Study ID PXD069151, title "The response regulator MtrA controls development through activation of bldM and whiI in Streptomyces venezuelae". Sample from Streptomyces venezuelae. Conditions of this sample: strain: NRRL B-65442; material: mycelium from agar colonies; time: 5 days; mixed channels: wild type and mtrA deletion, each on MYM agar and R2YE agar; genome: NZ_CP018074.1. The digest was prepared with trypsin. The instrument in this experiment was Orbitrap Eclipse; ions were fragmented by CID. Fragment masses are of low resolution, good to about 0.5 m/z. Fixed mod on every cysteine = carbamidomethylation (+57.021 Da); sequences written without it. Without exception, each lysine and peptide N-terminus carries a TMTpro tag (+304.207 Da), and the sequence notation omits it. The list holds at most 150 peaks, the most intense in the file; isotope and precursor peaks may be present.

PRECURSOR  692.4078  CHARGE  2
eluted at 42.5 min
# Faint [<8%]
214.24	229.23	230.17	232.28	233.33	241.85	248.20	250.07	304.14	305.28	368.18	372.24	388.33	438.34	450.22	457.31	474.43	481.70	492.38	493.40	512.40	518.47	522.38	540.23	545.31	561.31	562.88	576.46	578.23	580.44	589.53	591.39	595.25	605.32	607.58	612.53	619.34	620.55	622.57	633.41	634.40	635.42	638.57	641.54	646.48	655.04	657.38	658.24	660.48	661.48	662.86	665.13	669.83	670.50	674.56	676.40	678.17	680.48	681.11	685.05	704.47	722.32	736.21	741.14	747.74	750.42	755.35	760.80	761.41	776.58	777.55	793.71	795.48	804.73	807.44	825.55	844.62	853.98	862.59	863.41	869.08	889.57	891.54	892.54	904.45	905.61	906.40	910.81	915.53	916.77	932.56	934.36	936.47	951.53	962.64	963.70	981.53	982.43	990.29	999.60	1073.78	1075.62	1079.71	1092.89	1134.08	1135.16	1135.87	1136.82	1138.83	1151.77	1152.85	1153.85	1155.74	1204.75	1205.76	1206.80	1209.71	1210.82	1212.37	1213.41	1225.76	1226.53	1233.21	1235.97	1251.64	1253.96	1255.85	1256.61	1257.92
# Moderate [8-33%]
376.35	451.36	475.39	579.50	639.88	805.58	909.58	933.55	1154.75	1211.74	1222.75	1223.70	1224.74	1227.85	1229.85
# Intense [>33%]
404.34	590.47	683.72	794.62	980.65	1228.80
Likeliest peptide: VADNTGAK
Reliability: very high, 99%
Chemical formula: C47[13C]14H104N12[15N]4O19
Precursor mass error: -0.3 ppm
Bond coverage: 7 of 7
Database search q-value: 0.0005
Protein match: Large ribosomal subunit protein uL14 (rplN, A0A5P2A6N0)
Residues: 10-17
Species: Streptomyces venezuelae
Peaks accounted for: 451.36 = y1 | 522.38 = y2 | 579.50 = y3 | 680.48 = y4 | 794.62 = y5 | 909.58 = y6 | 980.65 = y7 | 404.34 = b1 | 475.39 = b2 | 590.47 = b3 | 704.47 = b4 | 805.58 = b5 | 862.59 = b6 | 933.55 = b7 | 776.58 = y5-H2O | 376.35 = a1 | 683.72 = p-H2O^2+ | 580.44 = y3 13C | 591.39 = b3 13C | 795.48 = y5 13C | 863.41 = b6 13C | 934.36 = b7 13C | 981.53 = y7 13C